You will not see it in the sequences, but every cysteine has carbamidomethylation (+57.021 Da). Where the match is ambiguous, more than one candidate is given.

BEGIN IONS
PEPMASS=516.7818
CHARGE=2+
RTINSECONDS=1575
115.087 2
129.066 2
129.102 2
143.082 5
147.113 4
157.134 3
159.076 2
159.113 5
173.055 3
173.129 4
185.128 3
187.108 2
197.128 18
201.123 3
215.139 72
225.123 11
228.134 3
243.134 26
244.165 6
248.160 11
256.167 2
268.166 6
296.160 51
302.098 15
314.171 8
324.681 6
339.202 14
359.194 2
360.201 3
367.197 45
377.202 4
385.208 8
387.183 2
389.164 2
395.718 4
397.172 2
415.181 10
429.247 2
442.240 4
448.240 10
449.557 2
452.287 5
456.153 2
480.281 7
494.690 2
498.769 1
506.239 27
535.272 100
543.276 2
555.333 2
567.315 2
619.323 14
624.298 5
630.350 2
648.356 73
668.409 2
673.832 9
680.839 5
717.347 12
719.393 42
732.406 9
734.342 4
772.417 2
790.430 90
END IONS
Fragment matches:
- y1 +K, 147.113
- y2 +T, 248.160
- y3 +E, 377.202
- y4 +A, 448.240
- y5 +S, 535.272
- y6 +I, 648.356
- y6²⁺, 324.681
- y7 +A, 719.393
- y7²⁺, 360.201
- y8 +A, 790.430
- y8²⁺, 395.718
- b2 +EI, 243.134
- b3 +A, 314.171
- b4 +A, 385.208
- y1-H2O, 129.102
- y3-H2O, 359.194
- y6-H2O, 630.350
- y8-H2O, 772.417
- b2-H2O, 225.123
- b3-H2O, 296.160
- b4-H2O, 367.197
- b5-H2O, 480.281
- b6-H2O, 567.315
- a2, 215.139
- int AA-CO, 115.087
- int AA, 143.082
- int IA-CO, 157.134
- int SA, 159.076
- int IS-CO, 173.129
- int IA, 185.128
- int IS, 201.123
- int IAA, 256.167
- int SAET, 389.164
ID: EIAAISAETK, almost certain, 99%
PTMs: none; Precursor error: -0.8 ppm; Matched intensity: 76%

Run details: The method of fragmentation was HCD. The peptides are synthetic standards.